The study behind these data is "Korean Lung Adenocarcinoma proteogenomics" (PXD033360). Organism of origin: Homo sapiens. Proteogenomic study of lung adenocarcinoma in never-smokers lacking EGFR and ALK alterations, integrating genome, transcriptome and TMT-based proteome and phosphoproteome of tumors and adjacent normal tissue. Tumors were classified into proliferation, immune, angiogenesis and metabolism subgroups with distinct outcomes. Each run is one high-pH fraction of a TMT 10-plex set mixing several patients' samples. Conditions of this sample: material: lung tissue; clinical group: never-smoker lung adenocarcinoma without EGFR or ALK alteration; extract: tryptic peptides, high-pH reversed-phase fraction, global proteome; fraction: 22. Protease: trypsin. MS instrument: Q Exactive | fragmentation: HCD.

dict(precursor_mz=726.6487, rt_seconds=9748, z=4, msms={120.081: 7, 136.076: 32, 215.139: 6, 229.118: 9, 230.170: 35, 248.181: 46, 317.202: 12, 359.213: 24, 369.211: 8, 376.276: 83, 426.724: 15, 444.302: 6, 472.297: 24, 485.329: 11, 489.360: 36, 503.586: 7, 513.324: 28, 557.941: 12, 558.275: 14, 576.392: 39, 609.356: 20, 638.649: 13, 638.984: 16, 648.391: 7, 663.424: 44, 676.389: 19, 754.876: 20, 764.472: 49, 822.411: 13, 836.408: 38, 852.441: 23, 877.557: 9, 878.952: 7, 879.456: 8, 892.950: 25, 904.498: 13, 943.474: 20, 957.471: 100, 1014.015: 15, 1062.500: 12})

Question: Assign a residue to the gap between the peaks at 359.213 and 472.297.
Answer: Gap: 113.084 | Match: leucine or isoleucine (L/I) | Residue mass: 113.084

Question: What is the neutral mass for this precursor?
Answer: 2902.566 Da, obtained as 4 × (m/z − 1.00728).

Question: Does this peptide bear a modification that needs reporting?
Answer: Yes. To report: a TMT 6/10/11-plex tag on the N-terminus and a TMT 6/10/11-plex tag on K20.

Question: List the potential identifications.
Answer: [+229.1629]-EIHQDWANREYIEIITSSIK[+229.1629] (confidence 99%)

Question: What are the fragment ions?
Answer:
136.076 Imm-Y
215.139 int(IT)
230.170 whole tag
359.213 b(1)
369.211 b(4)++
376.276 y(1)
426.724 b(5)++
444.302 a(2)
472.297 b(2)
489.360 y(2)
503.586 b(10)+++
557.941 b(11)+++
558.275 b(11)+++ isotope
576.392 y(3)
609.356 b(3)
638.649 b(13)+++
638.984 b(13)+++ isotope
663.424 y(4)
754.876 b(10)++
764.472 y(5)
836.408 b(11)++
852.441 b(5)
877.557 y(6)
892.950 b(12)++
957.471 b(13)++
1014.015 b(14)++